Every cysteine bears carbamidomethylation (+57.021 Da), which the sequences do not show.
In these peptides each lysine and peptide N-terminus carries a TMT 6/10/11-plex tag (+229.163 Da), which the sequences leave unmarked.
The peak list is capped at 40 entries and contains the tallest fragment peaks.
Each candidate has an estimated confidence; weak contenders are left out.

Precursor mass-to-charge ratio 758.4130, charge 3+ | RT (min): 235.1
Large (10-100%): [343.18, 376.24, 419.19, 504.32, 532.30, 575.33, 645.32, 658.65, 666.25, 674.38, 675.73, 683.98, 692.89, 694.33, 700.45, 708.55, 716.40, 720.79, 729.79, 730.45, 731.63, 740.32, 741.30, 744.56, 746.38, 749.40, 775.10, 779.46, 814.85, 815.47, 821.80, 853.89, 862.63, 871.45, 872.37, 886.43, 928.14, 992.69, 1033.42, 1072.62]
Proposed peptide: LPFTALGSGQDAAVALLEDR - 90%
Modified residues: only the fixed ones
Formula: C98[13C]4H166N25[15N]O32
Calculated monoisotopic mass: 2272.2266 Da
Precursor error: -4.1 ppm
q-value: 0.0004
Species: Rattus norvegicus
Measured neutral mass: 2272.217 Da
Residues whose order the peaks leave open: P2-Q10, D11-A12, D19-R20
Matched peaks: y3 +EDR at 419.19, y4 +L at 532.30, y5 +L at 645.32, y6 +A at 716.40, y7 +V at 815.47, y8 +A at 886.43, y10 +DA at 1072.62, b1 +L at 343.18, b12^2 at 694.33, b13^2 +A at 729.79, b14^2 +V at 779.46, b15^2 +A at 814.85, b16^2 +L at 871.45, b17^2 +L at 928.14, b18^2 +E at 992.69, b13-18^2 at 720.79, b16-18^2 at 862.63

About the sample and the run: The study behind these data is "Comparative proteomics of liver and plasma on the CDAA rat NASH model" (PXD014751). In terms of species, the sample is from Rattus norvegicus. Conditions of this sample: strain: Han Wistar (RjHan:WI); time: 12 weeks on diet; diet: CDAA and CSAA animals mixed in one TMT plex. Digestion enzyme: trypsin. The instrument was Orbitrap Fusion Lumos, and the fragmentation method was CID. MS2 resolution: low (0.5 m/z tolerance).